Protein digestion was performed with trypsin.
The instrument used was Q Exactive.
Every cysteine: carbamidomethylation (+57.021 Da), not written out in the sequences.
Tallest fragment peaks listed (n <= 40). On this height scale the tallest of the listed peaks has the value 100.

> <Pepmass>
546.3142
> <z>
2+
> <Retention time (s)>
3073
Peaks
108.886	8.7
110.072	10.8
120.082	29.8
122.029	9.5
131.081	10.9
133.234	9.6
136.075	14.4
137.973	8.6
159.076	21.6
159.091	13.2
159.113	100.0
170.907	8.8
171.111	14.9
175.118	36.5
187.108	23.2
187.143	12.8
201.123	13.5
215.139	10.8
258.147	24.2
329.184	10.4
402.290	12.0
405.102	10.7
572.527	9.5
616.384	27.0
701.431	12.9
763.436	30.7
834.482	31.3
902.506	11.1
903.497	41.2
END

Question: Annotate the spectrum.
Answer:
| m/z | ion |
|---|---|
| 120.082 | imm. F |
| 131.081 | a2 |
| 159.076 | b2 |
| 175.118 | y1 |
| 258.147 | b3 |
| 329.184 | b4 |
| 616.384 | y6 |
| 763.436 | y7 |
| 834.482 | y8 |

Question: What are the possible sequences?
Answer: SAVAFGALLSR
Assignment confidence: 99%
Alternatives: none found